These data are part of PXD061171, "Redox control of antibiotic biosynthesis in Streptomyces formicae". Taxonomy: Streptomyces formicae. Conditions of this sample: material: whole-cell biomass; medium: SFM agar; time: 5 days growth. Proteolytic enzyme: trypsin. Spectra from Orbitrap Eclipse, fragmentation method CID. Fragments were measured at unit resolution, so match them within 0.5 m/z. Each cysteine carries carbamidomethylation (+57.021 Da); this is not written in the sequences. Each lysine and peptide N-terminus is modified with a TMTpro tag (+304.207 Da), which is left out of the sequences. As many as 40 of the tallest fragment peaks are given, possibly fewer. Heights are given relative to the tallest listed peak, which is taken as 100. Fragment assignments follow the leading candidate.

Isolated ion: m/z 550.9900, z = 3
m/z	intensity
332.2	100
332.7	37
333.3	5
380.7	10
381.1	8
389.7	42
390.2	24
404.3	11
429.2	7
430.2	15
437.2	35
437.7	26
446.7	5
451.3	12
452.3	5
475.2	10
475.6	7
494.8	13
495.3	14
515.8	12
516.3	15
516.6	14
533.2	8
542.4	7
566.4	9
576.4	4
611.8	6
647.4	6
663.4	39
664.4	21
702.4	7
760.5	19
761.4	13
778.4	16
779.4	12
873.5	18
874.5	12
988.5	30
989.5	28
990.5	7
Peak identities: 332.2: y3++; 380.7: b5++; 389.7: y4++; 404.3: b1; 437.2: b6++; 451.3: y1; 452.3: y1 isotope; 475.2: b2; 494.8: b7++; 566.4: y2; 647.4: b4; 663.4: y3; 664.4: y3 isotope; 760.5: b5; 778.4: y4; 873.5: b6; 874.5: b6 isotope; 988.5: b7
Peptide: VAGDLIDPDK (tentative, 50%) / VAGDIIDPDK (tentative, 50%)
Measured neutral mass: 1649.948 Da